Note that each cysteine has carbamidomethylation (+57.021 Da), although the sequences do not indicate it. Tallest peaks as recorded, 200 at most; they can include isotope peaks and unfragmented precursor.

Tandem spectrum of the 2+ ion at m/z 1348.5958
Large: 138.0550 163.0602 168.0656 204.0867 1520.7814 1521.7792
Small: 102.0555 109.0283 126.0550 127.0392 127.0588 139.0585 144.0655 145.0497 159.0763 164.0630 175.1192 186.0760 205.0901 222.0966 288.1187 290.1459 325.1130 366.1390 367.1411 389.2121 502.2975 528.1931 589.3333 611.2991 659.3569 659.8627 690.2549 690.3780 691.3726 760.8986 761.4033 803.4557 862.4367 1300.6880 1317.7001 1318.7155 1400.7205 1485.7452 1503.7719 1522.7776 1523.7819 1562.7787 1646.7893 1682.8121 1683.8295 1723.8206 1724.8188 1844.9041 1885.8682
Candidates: {"TGEIN[+1378.4757]ITSIVDR": 0.90}
Mods: an N-glycan of composition HexNAc2Hex6 on N5; Monoisotopic mass: 2695.1693 Da; Intensity explained: 79%; Cleavages seen: 7 of 11; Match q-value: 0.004; Protein's organism: Homo sapiens; Precursor neutral mass: 2695.177 Da
Fragment ions:
m/z 204.0867: HexNAc
m/z 1520.7814: Y1
m/z 138.0550: HexNAc fragment
m/z 1521.7792: Y1 isotope
m/z 168.0656: HexNAc-2H2O
m/z 186.0760: HexNAc-H2O
m/z 366.1390: HexHexNAc
m/z 1522.7776: Y1 2nd isotope
m/z 1317.7001: Y0
m/z 205.0901: HexNAc isotope
m/z 528.1931: Hex2HexNAc
m/z 690.3780: y6
m/z 175.1192: y1
m/z 760.8986: Y1^2+
m/z 389.2121: y3
m/z 144.0655: HexNAc fragment
m/z 761.4033: Y1^2+ isotope
m/z 589.3333: y5
m/z 288.1187: b3
m/z 367.1411: HexHexNAc isotope
m/z 1523.7819: Y1 3rd isotope
m/z 803.4557: y7
m/z 290.1459: y2
m/z 139.0585: HexNAc fragment isotope
m/z 102.0555: imm E

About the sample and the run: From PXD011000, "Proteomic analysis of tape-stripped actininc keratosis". The sample was taken from Homo sapiens. Experimental condition: material: skin stratum corneum (tape strip); clinical group: normal skin. The proteins had been digested by trypsin. Instrument = Q Exactive; fragmentation = HCD.